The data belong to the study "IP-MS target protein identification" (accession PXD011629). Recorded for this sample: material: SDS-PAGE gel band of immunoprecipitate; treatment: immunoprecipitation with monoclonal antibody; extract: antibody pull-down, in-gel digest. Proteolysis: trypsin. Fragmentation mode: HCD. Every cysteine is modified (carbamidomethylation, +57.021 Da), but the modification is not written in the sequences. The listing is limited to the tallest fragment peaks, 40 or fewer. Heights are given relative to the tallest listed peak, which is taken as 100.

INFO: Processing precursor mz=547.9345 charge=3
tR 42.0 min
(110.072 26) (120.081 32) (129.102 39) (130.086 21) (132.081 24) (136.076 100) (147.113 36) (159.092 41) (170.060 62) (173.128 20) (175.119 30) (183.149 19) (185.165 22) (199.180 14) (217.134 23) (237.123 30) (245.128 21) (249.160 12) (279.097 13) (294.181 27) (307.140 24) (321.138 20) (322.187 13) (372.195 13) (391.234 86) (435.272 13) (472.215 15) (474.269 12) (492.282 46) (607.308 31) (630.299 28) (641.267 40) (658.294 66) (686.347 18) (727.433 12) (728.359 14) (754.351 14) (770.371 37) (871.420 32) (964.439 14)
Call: WGREEITYDTPFK (99%)
Chemical formula: C76H108N18O23
Calculated monoisotopic mass: 1640.7835 Da
Explained intensity: 68%
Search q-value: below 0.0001
Neutral mass: 1640.782 Da
Residues whose order the peaks leave open: G2-E5
Labelled peaks:
  136.076 imm(Y)
  391.234 y3
  658.294 b5
  492.282 y4
  159.092 imm(W)
  641.267 b5-NH3
  129.102 y1-H2O
  770.371 y6
  147.113 y1
  871.420 y7
  120.081 imm(F)
  607.308 y5
  630.299 a5
  294.181 y2
  217.134 int PF-CO
  245.128 int PF
  130.086 y1-NH3
  321.138 b5-NH3 2+
  472.215 int GREE
  728.359 y12 2+
  754.351 b6-NH3
  279.097 int YD
  474.269 y4-H2O